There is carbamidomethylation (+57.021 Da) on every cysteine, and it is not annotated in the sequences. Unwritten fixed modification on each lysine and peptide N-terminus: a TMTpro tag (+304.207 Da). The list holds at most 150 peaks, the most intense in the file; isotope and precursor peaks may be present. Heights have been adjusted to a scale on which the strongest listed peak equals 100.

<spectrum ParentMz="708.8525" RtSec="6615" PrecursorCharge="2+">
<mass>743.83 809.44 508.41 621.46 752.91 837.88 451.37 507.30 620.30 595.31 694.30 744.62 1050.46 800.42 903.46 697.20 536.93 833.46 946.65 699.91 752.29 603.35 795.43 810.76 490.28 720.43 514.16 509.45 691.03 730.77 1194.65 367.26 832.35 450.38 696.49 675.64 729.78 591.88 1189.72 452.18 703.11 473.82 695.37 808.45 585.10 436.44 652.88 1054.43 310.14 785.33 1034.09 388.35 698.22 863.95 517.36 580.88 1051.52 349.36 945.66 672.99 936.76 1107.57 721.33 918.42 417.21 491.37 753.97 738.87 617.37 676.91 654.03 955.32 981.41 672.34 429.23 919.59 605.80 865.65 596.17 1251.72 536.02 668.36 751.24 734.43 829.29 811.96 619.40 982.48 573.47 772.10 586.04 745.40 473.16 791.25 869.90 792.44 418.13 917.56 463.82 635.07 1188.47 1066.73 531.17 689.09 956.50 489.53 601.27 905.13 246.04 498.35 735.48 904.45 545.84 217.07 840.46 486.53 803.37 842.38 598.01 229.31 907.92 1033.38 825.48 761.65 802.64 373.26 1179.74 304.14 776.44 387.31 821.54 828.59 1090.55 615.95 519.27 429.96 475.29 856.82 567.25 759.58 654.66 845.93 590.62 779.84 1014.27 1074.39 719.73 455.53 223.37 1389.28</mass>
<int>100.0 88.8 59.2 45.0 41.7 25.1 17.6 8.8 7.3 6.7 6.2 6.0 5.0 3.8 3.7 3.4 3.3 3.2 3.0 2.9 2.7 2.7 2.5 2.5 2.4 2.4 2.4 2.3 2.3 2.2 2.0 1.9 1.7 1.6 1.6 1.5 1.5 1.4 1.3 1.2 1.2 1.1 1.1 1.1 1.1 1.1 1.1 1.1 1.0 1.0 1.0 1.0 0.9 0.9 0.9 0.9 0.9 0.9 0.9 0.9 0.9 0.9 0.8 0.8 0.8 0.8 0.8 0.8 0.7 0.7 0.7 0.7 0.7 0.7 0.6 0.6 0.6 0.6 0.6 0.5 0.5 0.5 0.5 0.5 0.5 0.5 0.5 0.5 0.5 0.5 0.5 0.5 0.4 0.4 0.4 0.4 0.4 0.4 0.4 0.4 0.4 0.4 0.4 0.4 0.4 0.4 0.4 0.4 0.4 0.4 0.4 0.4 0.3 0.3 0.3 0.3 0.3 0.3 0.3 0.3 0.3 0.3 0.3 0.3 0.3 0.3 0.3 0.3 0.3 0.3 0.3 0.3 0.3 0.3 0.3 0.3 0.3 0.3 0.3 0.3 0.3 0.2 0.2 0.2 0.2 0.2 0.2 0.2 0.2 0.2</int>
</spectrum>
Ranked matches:
1) MWPLAFGSGM[Oxidation] - 0.85
Modifications: oxidation on M10
Chemical formula: C59[13C]7H98N12[15N]2O16S2
Calculated mass: 1415.6902 Da
Matched intensity: 4%
Bonds covered: 4 of 9
Protein match: MICOS complex subunit MIC10 (MICOS10, Q5TGZ0)
Measured neutral mass: 1415.690 Da
Termini: one end was not made by the enzyme
Residues whose order the peaks leave open: M1-W2, P3-A5, G7-S8, G9-M10
Fragment ions:
514.16: y5
699.91: precursor-H2O++
795.43: y8
903.46: b5
904.45: b5 isotope
1050.46: b6
1051.52: b6 isotope
1194.65: b8

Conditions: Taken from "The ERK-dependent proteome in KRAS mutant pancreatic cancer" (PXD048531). Sample: Homo sapiens. Protease used: trypsin. Spectra from Orbitrap Fusion Lumos, fragmentation method CID. Expect fragment mass errors of up to 0.5 m/z.